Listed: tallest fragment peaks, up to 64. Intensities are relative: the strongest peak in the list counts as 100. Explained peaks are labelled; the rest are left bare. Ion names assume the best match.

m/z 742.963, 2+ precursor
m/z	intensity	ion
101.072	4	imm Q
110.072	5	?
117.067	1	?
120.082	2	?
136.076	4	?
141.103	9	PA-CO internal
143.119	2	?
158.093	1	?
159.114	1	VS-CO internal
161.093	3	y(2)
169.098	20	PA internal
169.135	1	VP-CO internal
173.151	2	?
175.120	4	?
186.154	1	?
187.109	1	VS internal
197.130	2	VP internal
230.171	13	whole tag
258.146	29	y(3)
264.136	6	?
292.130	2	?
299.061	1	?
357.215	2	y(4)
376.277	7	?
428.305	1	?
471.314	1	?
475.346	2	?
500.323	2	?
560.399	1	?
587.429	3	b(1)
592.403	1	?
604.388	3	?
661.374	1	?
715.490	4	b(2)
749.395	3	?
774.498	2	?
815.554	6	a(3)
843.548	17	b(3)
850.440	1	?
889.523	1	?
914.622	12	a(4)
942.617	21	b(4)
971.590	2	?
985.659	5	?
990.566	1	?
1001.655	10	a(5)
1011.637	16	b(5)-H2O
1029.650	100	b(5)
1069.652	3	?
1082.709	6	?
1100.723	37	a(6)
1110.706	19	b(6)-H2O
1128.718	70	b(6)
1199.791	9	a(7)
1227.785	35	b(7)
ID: [TMT6plex]-K[TMT6plex]QQVSVVPAA (very high, 99%)
PTMs: a TMT 6/10/11-plex tag on the N-terminus and a TMT 6/10/11-plex tag on K1
Monoisotopic mass: 1483.9128 Da
Share of listed intensity explained: 86%
Backbone bonds with an ion: 8 of 9
From protein: Large ribosomal subunit protein bL27 (rpmA, Q0K6P5)
Position in protein: 77-86
Precursor neutral mass: 1483.911 Da

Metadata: The analysed material came from Cupriavidus necator H16. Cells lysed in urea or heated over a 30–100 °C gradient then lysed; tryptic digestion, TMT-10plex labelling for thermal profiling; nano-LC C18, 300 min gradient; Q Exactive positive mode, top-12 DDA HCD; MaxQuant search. Sample details: strain: H16; material: cells. Proteolysis was carried out with trypsin. Instrument: Q Exactive. These are deconvoluted peaks, so an ion of higher charge, the precursor included, can appear at its 1+ m/z.